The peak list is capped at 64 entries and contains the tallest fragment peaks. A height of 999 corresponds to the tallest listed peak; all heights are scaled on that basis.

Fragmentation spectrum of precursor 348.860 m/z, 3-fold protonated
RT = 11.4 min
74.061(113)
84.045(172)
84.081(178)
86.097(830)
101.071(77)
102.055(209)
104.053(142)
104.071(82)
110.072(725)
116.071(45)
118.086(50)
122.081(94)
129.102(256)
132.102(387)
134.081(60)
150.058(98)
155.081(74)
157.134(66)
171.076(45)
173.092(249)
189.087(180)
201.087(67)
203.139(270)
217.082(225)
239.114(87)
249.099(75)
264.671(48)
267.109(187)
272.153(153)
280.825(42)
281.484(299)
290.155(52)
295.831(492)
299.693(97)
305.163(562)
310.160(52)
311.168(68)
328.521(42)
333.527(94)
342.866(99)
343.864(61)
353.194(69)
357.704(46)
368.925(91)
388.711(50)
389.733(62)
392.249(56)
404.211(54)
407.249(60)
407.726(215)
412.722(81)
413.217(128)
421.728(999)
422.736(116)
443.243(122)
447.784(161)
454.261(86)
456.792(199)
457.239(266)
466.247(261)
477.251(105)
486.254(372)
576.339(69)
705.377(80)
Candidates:
  HEKRGPHAL, probability 0.90
Elemental formula: C45H73N17O12
Observed mass: 1043.558 Da
Order not shown by the fragments: K3-P6
Explained peaks:
immonium E-H2O 84.045
immonium K-NH3 84.081
immonium L/I 86.097
immonium E 102.055
immonium H 110.072
y1 132.102
y2 203.139
a2 239.114
b2-H2O 249.099
b2 267.109
b6^2 353.194
y7^2 389.733
b7-H2O^2 412.722
b7-NH3^2 413.217
b7^2 421.728
y8^2 454.261
b8^2 457.239
b6 705.377

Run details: The biological source of the sample is Homo sapiens. Conditions of this sample: strain: HMy2.C1R transfected with HLA-B*40:02; material: B lymphoblastoid cells; extract: HLA class I-bound peptides (W6/32 immunoaffinity, acid elution). No enzymatic digestion preceded the measurement of these peptides. Acquisition details: instrument Q Exactive, fragmentation HCD.